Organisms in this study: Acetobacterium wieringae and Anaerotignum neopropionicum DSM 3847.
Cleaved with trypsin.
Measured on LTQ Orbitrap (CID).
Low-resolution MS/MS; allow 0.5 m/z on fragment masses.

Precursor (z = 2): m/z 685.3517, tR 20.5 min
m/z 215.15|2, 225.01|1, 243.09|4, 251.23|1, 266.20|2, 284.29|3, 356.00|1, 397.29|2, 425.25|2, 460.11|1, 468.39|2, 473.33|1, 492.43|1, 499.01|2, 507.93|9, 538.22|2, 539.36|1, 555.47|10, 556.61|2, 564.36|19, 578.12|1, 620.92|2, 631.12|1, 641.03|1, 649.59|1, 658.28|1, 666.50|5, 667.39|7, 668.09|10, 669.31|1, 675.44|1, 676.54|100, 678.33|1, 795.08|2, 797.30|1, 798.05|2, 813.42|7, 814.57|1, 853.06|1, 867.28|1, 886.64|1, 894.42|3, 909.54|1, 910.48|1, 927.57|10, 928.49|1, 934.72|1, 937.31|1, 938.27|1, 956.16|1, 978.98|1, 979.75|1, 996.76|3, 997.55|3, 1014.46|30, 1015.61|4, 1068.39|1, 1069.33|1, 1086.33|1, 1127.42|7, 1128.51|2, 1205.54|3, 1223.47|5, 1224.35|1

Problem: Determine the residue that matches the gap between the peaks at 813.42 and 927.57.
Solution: Gap of 114.15 observed, consistent with residue mass 114.04 for asparagine (N).

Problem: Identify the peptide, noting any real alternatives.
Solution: ELISNEESALHK [99%]

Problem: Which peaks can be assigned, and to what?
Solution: y2 = 284.29; y3 = 397.29; y4 = 468.39; y5 = 555.47; y7 = 813.42; y8 = 927.57; y9 = 1014.46; y9++ = 507.93; y10 = 1127.42; y10++ = 564.36; y11++ = 620.92; b2 = 243.09; b11 = 1223.47; y6-H2O = 666.50; y6-NH3 = 667.39; y9-NH3 = 997.55; b6-H2O = 668.09; b11-H2O = 1205.54; a2 = 215.15; precursor-H2O++ = 676.54; y5 13C = 556.61; y7 13C = 814.57; y8 13C = 928.49; y9 13C = 1015.61; y10 13C = 1128.51; b11 13C = 1224.35

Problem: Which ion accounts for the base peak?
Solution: The m/z 676.54 peak is precursor-H2O++, meaning the whole peptide after loss of water.

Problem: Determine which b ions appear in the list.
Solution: b2 and b11.